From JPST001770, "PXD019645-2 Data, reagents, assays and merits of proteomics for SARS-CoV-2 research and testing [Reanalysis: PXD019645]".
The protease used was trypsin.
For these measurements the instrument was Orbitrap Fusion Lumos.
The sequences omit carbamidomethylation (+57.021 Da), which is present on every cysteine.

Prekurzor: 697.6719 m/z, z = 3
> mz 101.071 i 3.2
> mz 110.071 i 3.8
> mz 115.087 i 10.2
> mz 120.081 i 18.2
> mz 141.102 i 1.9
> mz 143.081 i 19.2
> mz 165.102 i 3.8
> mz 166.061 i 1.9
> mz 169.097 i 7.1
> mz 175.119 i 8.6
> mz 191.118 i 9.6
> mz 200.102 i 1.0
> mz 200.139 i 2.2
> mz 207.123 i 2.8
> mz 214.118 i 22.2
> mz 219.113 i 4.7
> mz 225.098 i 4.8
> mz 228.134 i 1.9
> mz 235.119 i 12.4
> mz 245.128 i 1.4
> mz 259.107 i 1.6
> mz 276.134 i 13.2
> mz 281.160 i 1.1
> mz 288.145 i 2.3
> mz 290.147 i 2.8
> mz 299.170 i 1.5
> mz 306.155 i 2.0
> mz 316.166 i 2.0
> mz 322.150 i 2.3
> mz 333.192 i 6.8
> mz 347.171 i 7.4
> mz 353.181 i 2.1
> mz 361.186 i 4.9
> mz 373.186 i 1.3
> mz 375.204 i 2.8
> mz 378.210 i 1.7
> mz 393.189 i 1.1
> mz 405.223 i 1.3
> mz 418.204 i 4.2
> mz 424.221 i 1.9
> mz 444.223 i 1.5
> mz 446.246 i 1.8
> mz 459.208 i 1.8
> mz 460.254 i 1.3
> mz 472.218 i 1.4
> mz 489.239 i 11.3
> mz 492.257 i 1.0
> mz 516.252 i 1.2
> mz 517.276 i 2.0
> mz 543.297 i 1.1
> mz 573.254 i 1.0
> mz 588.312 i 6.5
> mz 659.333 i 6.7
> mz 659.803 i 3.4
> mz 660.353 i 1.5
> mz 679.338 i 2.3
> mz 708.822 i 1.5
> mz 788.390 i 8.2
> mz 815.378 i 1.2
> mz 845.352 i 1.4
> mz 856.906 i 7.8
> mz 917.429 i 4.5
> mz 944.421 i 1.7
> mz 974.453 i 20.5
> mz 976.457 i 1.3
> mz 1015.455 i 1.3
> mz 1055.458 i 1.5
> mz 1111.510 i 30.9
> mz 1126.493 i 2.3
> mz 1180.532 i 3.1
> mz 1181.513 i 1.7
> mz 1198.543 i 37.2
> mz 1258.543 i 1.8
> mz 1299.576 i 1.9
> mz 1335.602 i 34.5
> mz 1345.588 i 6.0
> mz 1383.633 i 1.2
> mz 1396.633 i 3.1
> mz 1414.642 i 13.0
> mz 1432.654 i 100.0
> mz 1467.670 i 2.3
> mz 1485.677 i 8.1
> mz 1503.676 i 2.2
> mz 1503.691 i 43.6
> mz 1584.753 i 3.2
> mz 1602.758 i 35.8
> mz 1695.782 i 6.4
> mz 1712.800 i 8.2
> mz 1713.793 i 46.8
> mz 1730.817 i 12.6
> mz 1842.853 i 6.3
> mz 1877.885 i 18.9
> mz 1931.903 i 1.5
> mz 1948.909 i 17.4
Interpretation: AAAFQVAPHSHGEEAVAQDR
P(correct): 99%
Runners-up: none in contention
Modifications: none | Monoisotopic mass: 2089.9930 Da | Precursor error: +0.4 ppm | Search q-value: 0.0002 | Stretches of unproven order: A7-P8
Ions assigned:
101.071  Q immonium
110.071  H immonium
115.087  a2
120.081  F immonium
141.102  internal AP-CO
143.081  b2
169.097  internal AP
175.119  y1
191.118  internal AF-CO
200.102  internal AQ
200.139  internal QV-CO
207.123  internal PH-CO
214.118  b3
219.113  internal AF
225.098  internal HS
228.134  internal QV
235.119  internal PH
276.134  internal FQ
290.147  y2
299.170  internal QVA
306.155  internal APH
322.150  internal PHS
333.192  a4
347.171  internal AFQ
361.186  b4
375.204  internal FQV
393.189  internal APHS
405.223  internal VAPH
418.204  y3
459.208  internal PHSH
472.218  b5-NH3
489.239  b5
588.312  b6
788.390  y7
856.906  y16-H2O^2
917.429  y8
974.453  y9
1111.510  y10
1180.532  y11-H2O
1181.513  y11-NH3
1198.543  y11
1335.602  y12
1414.642  b14-H2O
1432.654  b14
1485.677  b15-H2O
1503.691  b15
1584.753  b16-H2O
1602.758  b16
1712.800  y16-H2O
1713.793  y16-NH3
1730.817  y16
1877.885  y17
1931.903  y18-NH3
1948.909  y18